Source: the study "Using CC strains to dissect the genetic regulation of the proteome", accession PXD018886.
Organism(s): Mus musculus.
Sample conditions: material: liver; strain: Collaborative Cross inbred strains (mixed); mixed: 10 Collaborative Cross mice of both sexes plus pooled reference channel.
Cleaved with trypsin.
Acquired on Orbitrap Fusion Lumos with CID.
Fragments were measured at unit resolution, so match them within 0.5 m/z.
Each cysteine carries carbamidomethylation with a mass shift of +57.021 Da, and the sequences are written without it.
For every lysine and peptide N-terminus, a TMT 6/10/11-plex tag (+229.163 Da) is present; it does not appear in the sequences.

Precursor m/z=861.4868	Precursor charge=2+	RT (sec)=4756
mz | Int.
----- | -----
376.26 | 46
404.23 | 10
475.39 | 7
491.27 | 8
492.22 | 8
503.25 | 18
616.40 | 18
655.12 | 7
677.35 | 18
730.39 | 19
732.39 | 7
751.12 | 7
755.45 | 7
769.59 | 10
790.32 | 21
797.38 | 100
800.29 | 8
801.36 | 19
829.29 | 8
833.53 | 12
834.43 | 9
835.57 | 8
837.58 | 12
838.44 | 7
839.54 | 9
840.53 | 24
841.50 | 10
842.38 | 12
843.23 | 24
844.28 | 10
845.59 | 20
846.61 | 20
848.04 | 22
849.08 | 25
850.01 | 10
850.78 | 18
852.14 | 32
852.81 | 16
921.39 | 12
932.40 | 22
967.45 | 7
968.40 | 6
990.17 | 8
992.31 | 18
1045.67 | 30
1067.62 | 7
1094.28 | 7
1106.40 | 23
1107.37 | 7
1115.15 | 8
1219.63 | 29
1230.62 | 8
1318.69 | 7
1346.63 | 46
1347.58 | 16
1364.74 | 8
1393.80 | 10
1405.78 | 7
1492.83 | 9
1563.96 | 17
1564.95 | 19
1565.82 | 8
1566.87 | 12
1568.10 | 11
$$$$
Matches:
* SSVINAMLWDK (99%)
Mods: only the fixed ones
Theoretical neutral mass: 1720.9588 Da
Intensity explained: 42%
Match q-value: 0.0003
From protein: Mitofusin-1 (Mfn1, Q811U4)
Precursor neutral mass: 1720.959 Da
Order not fixed by the main ion series: none
Interpreted peaks: y(2) (491.27); y(3) (677.35); y(4) (790.32); y(5) (921.39); y(6) (992.31); y(7) (1106.40); y(8) (1219.63); y(10) (1405.78); b(2) (404.23); b(3) (503.25); b(4) (616.40); b(5) (730.39); b(6) (801.36); b(7) (932.40); b(8) (1045.67); b(10) (1346.63); a(3) (475.39); y(1) or a(2) (376.26); parent-18(2+) (852.14); y(7)+i (1107.37); b(10)+i (1347.58)